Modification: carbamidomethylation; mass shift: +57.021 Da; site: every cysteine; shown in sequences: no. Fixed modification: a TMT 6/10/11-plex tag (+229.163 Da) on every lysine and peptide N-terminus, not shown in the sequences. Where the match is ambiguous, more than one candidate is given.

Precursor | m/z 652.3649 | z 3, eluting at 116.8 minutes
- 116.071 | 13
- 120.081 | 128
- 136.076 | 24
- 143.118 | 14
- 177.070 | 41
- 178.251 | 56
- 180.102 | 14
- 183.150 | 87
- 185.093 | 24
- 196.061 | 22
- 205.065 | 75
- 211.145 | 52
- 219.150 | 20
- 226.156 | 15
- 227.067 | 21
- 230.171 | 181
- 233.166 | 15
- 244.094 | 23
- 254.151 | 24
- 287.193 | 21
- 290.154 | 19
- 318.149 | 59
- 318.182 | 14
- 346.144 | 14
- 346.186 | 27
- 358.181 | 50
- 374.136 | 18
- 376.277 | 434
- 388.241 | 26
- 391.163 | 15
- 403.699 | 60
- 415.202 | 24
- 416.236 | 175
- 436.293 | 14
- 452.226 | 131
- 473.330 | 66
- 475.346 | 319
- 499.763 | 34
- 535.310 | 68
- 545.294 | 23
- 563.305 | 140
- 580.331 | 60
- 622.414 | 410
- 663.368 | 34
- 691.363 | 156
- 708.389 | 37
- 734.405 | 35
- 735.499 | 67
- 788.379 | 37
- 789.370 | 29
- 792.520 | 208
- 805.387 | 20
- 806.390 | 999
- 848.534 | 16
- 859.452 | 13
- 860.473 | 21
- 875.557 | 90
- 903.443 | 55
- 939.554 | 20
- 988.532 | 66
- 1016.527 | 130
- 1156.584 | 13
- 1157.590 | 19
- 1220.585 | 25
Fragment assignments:
imm F: 120.081
int(M(+15.99)G-CO): 177.070
int(PL-CO): 183.150
int(M(+15.99)G): 205.065
int(PL): 211.145
whole tag: 230.171
int(QD): 244.094
b1: 287.193
int(LM(+15.99)G): 318.149
int(GLF): 318.182
int(PLM(+15.99)): 358.181
y1: 376.277
a2: 388.241
int(FQD): 391.163
int(PLM(+15.99)G): 415.202
b2: 416.236
y2: 475.346
a3: 535.310
b3-H2O: 545.294
b3: 563.305
y3: 622.414
a4: 663.368
b4: 691.363
y4: 735.499
b5-H2O: 788.379
b5-NH3: 789.370
y5: 792.520
b5: 806.390
y6-CH4SO: 875.557
b6: 903.443
y6: 939.554
a7: 988.532
b7: 1016.527
b9-CH4SO: 1156.584
b9-CH4SO iso1: 1157.590
b9: 1220.585
ID: GEFQDPLM(+15.99)GLFVK [very strong, 99%]
Chemical formula: C85[13C]8H145N17[15N]2O24S; Calculated monoisotopic mass: 1954.0640 Da; Cleavages seen: 12 of 12; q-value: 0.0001; Species: Desulfitobacterium hafniense; Observed mass: 1954.073 Da

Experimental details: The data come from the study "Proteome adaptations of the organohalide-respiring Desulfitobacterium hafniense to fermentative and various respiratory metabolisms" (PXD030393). The origin of the sample is Desulfitobacterium hafniense DCB-2. Recorded for this sample: strain: DCB-2; material: cells; extract: OFF-Gel peptide fraction; fraction: 01. Proteins were subjected to digestion with trypsin. Fragmentation: HCD; instrument: Orbitrap Fusion Lumos.